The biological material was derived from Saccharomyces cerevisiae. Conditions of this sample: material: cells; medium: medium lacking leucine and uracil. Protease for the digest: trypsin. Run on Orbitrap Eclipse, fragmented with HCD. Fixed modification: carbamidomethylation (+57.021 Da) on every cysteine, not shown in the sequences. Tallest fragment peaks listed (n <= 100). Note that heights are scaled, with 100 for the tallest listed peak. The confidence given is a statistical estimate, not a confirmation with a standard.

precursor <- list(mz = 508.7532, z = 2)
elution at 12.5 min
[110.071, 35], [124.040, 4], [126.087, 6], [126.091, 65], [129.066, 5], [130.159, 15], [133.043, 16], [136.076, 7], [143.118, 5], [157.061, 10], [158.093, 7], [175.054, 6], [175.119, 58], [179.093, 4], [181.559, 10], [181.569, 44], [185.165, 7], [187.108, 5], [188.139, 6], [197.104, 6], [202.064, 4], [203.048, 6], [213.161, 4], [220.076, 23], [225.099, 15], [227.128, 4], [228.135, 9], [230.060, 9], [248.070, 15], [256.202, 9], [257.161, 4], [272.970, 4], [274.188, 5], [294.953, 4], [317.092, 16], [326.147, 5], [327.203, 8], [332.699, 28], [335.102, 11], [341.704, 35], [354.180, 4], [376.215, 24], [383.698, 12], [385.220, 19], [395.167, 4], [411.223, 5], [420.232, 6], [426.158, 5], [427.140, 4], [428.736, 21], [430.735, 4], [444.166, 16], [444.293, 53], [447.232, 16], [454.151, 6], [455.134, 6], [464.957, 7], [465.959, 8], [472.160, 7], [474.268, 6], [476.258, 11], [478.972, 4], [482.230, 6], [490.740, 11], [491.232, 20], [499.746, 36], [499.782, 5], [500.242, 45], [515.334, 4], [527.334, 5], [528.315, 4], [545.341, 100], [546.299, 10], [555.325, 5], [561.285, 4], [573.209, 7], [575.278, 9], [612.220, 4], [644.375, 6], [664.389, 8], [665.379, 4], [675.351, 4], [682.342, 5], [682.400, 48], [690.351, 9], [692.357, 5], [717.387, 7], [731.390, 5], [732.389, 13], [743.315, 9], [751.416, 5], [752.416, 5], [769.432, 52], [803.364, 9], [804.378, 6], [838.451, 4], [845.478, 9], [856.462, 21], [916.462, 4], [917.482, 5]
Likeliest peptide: CSSHTGLVR
Conf.: 0.99
Chemical formula: C40H69N15O14S | Theoretical neutral mass: 1015.4869 Da | Error: +4.8 ppm | Cleavages seen: 7 of 8 | Protein match: Small ribosomal subunit protein uS14B (RPS29B, P41058) | Residues: 24-32 | Species: Saccharomyces cerevisiae | Observed mass: 1015.492 Da | Termini: one end was not made by the enzyme
Identified fragments: 175.119 [y1]; 274.188 [y2]; 444.293 [y4]; 545.341 [y5]; 682.400 [y6]; 341.704 [y6++]; 769.432 [y7]; 385.220 [y7++]; 856.462 [y8]; 428.736 [y8++]; 248.070 [b2]; 335.102 [b3]; 472.160 [b4]; 573.209 [b5]; 743.315 [b7]; 158.093 [y1-NH3]; 257.161 [y2-NH3]; 527.334 [y5-H2O]; 528.315 [y5-NH3]; 664.389 [y6-H2O]; 665.379 [y6-NH3]; 332.699 [y6-H2O++]; 751.416 [y7-H2O]; 376.215 [y7-H2O++]; 838.451 [y8-H2O]; 230.060 [b2-H2O]; 317.092 [b3-H2O]; 454.151 [b4-H2O]; 612.220 [b6-H2O]; 133.043 [a1]; 220.076 [a2]; 444.166 [a4]; 499.746 [parent-H2O++]; 500.242 [parent-NH3++]; 185.165 [internal LV-CO]; 197.104 [internal SH-CO]; 213.161 [internal LV]; 225.099 [internal SH]; 326.147 [internal SHT]; 110.071 [imm H]